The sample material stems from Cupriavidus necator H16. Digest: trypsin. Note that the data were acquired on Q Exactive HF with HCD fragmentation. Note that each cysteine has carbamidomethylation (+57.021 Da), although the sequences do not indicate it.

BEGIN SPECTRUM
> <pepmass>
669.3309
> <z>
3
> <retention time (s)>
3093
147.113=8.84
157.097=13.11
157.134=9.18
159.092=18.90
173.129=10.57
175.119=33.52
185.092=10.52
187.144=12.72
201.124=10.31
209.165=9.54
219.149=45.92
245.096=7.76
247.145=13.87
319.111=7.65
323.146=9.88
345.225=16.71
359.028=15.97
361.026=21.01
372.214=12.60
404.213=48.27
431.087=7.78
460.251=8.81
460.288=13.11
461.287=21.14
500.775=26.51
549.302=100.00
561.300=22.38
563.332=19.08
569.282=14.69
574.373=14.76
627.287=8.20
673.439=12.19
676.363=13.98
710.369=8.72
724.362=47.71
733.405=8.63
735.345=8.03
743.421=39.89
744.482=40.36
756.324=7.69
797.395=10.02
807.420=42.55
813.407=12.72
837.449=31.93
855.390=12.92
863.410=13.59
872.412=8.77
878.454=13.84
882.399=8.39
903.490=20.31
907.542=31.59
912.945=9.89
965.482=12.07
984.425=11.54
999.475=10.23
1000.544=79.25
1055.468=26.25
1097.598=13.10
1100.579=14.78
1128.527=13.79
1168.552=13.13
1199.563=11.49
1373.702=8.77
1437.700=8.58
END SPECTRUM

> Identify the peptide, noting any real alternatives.
FVQGHPFWEAPM(ox)FLQR
Posterior probability: 99%

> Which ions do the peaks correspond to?
m/z 175.119: y1
m/z 563.332: y4
m/z 710.369: y5
m/z 807.420: y6
m/z 404.213: y6++
m/z 878.454: y7
m/z 1437.700: y11
m/z 247.145: b2
m/z 569.282: b5
m/z 813.407: b7
m/z 999.475: b8
m/z 1128.527: b9
m/z 1199.563: b10
m/z 743.421: y6-CH4SO
m/z 372.214: y6-CH4SO++
m/z 1373.702: y11-CH4SO
m/z 219.149: a2
m/z 323.146: internal-QGH
m/z 159.092: Imm-W
Likely also present: KYEDYGVEAIIYTDIGR/3 at m/z 669.00, with y3 345.225, y4 460.251, y5 561.300, y6 724.362, b6 756.324, y7 837.449, b7 855.390, b9 1055.468, b10 1168.552